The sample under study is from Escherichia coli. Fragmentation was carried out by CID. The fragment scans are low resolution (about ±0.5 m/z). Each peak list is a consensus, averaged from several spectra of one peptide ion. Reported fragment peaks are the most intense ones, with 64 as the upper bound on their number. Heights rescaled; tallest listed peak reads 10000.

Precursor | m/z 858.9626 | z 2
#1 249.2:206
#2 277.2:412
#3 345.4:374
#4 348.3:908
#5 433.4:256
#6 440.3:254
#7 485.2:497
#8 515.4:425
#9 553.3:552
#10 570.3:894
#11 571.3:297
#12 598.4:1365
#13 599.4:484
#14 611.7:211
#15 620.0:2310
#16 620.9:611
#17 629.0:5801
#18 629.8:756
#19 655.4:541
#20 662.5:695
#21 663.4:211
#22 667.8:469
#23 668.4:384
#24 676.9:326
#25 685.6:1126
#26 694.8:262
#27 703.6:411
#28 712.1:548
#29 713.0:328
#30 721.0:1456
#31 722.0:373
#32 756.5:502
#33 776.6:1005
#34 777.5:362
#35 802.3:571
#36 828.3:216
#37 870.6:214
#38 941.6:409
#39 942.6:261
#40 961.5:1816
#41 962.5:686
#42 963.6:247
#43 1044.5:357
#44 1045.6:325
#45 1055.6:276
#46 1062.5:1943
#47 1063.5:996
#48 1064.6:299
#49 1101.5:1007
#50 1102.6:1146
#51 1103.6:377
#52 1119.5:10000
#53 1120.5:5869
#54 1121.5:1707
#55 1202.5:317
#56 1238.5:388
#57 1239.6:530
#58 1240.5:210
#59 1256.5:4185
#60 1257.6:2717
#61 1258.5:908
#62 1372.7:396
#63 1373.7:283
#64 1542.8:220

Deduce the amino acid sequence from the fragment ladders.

The uncharged mass of the precursor at m/z 858.9626 (2+) is 1715.911 Da.

y series, C-terminal residue first, counted from water plus a proton (19.018):
y? 345.4: +326.4 = a mass that would fit Y + Y
y? 515.4: +170.0 = a gap that may be A + V, or G + L/I (this step gives no order)
y? 662.5: +147.1 = F
y? 776.6: +114.1 = N
y? 961.5: +184.9 = a gap that may be A + N, or G + K/Q (this step gives no order)
y? 1062.5: +101.0 = T
y? 1119.5: +57.0 = G
y? 1256.5: +137.0 = H
From the final y ion to the whole peptide (MH+): 460.4 = residues not identified by this step

b series read N-terminus first; origin at a proton (1.007):
b2 277.2: +276.2 = a gap that may be E + F, or E + M(+15.99), or L/I + Y (this step gives no order)
b3 348.3: +71.1 = A
b5 598.4: +250.1 = a gap that may be C + F, or C + M(+15.99), or H + L/I, or S + Y (this step gives no order)
b6 655.4: +57.0 = G
b7 756.5: +101.1 = T
b8 870.6: +114.1 = N
b9 941.6: +71.0 = A
b10 1055.6: +114.0 = N
b11 1202.5: +146.9 = F
b13 1372.7: +170.2 = a gap that may be A + V, or G + L/I (this step gives no order)
b15 1542.8: +170.1 = a gap that may be A + V, or G + L/I (this step gives no order)
Subtract the last b ion from the whole peptide (MH+, less water): 156.1 = R

Between the cleavages of b 348.3 and y 1256.5, by the precursor mass: 113.1 = L/I

These singly charged ions give only part of the sequence: [276.2]ALHGTNANF[170.2][170.1]R. L = Leu or Ile.

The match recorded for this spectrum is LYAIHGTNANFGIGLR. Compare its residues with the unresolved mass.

LY weighs 276.147, for the gap of 276.2.
GI weighs 170.106, for the gap of 170.2.
GL weighs 170.106, for the gap of 170.1.
The peptide's calculated mass is 1715.911 Da.

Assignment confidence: high
Assignments: 249.2 a(2), 277.2 b(2), 345.4 y(3), 348.3 b(3), 433.4 a(4), 440.3 y(4)-H2O, 515.4 y(5), 570.3 a(5), 598.4 b(5), 599.4 b(5) isotope, 620.0 y(12)-H2O^2+, 629.0 y(12)^2+, 655.4 b(6), 662.5 y(6), 663.4 y(6) isotope, 685.6 y(13)^2+, 721.0 y(14)^2+, 756.5 b(7), 776.6 y(7), 777.5 y(7) isotope, 870.6 b(8), 941.6 b(9), 942.6 b(9) isotope, 961.5 y(9), 962.5 y(9) isotope, 1044.5 y(10)-H2O, 1055.6 b(10), 1062.5 y(10), 1063.5 y(10) isotope, 1101.5 y(11)-H2O, 1102.6 y(11)-NH3, 1103.6 y(11)-NH3 isotope, 1119.5 y(11), 1120.5 y(11) isotope, 1202.5 b(11), 1239.6 y(12)-NH3, 1240.5 y(12)-NH3 isotope, 1256.5 y(12), 1257.6 y(12) isotope, 1372.7 b(13), 1373.7 b(13) isotope, 1542.8 b(15)